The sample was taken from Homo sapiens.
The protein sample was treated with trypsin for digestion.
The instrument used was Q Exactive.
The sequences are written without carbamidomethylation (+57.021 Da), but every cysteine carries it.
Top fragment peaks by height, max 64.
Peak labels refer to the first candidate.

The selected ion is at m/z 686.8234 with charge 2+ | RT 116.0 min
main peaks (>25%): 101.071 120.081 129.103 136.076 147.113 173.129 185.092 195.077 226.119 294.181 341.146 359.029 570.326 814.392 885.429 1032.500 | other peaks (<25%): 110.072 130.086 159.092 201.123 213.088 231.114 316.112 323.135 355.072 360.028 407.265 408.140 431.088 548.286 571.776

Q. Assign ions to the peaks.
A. {"147.113": "y1 +K", "294.181": "y2 +F", "407.265": "y3 +I", "570.326": "y4 +Y", "814.392": "y6 +ED", "885.429": "y7 +A", "1032.500": "y8 +F", "213.088": "b2 +DP", "341.146": "b3 +Q", "129.103": "y1-H2O", "130.086": "y1-NH3", "571.776": "y9-H2O 2+", "195.077": "b2-H2O", "323.135": "b3-H2O", "185.092": "a2", "226.119": "internal PQ", "316.112": "internal AED", "408.140": "internal EDY", "101.071": "imm(Q)", "120.081": "imm(F)", "136.076": "imm(Y)"}

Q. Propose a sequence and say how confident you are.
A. DPQFAEDYIFK [99%]

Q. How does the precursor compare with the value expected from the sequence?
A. theoretical_mz=686.8246; error=-1.8 ppm.

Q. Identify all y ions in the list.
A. y1, y2, y3, y4, y6, y7 and y8.

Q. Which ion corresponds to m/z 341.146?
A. The peak at m/z 341.146 comes from b3, that is, the first 3 residues (DPQ), charge 1+.